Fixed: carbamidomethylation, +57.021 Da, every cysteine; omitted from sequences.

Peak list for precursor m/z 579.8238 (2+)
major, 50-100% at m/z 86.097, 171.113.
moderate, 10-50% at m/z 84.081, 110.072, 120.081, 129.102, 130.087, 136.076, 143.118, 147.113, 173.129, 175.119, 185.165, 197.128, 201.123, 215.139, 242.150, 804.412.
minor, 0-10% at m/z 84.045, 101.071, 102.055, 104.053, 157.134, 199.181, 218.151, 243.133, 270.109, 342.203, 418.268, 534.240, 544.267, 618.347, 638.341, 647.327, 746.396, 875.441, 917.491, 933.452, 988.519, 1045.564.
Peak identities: 147.11 [y1] | 218.15 [y2] | 418.27 [y4] | 618.35 [y6] | 804.41 [y8] | 917.49 [y9] | 1045.56 [y11] | 171.11 [b2] | 242.15 [b3] | 129.10 [y1-H2O] | 130.09 [y1-NH3] | 201.12 [y2-NH3] | 143.12 [a2] | 84.05 [Imm-E-H2O] | 84.08 [Imm-K-NH3] | 86.10 [Imm-L/I] | 102.06 [Imm-E]
Interpretation: LGALGEAESLAK (very strong, 99%)
Mods: none
Formula: C50H87N13O18
Calculated mass: 1157.6292 Da
Mass error: +3.3 ppm
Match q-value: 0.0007
Residues whose order the peaks leave open: G5-E6, A7-E8, S9-L10

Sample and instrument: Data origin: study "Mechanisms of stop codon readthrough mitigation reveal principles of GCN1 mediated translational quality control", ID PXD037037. Organisms in this study: Caenorhabditis elegans and Homo sapiens. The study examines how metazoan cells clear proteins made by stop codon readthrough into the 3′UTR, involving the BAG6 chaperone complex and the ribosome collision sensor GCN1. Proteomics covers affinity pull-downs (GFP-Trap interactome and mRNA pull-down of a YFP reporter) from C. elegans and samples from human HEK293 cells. Digested with trypsin. Note that the data were acquired on Q Exactive HF with HCD fragmentation.